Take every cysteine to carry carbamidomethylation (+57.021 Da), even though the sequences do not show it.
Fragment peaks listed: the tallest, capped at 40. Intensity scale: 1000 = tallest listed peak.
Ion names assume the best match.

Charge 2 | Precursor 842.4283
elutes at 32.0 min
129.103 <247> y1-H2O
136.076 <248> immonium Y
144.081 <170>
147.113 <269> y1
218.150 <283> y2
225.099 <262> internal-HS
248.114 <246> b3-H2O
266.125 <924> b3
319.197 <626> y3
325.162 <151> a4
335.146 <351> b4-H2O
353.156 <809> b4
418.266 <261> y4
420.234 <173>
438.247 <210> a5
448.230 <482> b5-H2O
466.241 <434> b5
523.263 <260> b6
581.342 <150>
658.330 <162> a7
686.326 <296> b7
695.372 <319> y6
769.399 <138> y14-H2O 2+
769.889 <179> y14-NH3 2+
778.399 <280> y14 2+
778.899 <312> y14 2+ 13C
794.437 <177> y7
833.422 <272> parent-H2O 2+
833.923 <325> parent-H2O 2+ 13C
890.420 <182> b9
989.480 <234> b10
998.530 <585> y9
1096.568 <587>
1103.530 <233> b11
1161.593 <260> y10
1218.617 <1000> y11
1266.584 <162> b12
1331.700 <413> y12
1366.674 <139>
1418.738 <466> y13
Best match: AGHSLGYGFVNYVTAK 99%
Modifications: none
Chemical formula: C78H114N20O22
Calculated mass: 1682.8417 Da
Mass error: +0.2 ppm
Intensity explained: 91%
Organism: Homo sapiens
Observed mass: 1682.842 Da
Order not fixed by the main ion series: A1-G2, G8-F9

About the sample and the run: Sample organism: Homo sapiens. Experimental condition: run type: fraction series; strain: Hep3B; material: cells; health: hepatocellular carcinoma; method: Q Exactive, data-dependent LC-MS/MS; fraction: fraction 14. Ion dissociation was performed by HCD.